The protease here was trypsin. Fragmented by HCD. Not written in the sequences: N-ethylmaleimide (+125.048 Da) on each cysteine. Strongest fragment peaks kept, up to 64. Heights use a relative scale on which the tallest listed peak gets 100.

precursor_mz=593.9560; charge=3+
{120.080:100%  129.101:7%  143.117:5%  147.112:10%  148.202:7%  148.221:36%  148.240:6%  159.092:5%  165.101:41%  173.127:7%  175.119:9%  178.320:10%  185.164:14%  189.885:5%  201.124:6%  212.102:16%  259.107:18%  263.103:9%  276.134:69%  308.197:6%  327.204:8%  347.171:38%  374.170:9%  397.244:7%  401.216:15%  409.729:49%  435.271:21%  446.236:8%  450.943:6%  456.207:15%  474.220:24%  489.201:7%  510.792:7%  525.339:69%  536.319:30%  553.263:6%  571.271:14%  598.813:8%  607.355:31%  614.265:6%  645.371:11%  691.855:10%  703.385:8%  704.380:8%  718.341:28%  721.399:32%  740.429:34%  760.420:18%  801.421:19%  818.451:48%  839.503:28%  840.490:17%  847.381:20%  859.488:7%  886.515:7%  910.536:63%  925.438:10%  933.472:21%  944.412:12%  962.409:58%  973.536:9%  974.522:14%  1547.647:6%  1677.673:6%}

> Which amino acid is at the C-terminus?
Residue: arginine (R).

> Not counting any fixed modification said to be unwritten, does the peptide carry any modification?
The answer is no.

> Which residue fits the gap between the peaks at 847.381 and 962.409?
Between the peaks lies a gap of 115.028, matching aspartate (D), for which the residue mass is 115.027.

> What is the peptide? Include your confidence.
KEDTPFEDPNATFIR
Estimated confidence: confident

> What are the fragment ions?
175.119 = y_1, 435.271 = y_3, 536.319 = y_4, 607.355 = y_5, 721.399 = y_6, 818.451 = y_7, 409.729 = y_7 2+, 933.472 = y_8, 474.220 = b_4, 571.271 = b_5, 718.341 = b_6, 847.381 = b_7, 962.409 = b_8, 703.385 = y_6-H2O, 801.421 = y_7-NH3, 401.216 = y_7-NH3 2+, 456.207 = b_4-H2O, 553.263 = b_5-H2O, 614.265 = b_11-NH3 2+, 212.102 = PN internal, 374.170 = PFE internal, 489.201 = PFED internal, 120.080 = immonium F

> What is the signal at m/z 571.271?
The ion at m/z 571.271 is b_5, corresponding to the first 5 residues (KEDTP), charge 1+.

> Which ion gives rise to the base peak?
Ion immonium F is the peak at m/z 120.080: the immonium ion of phenylalanine.

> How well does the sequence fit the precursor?
That is an error of -0.8 ppm, since the calculated m/z is 593.9565.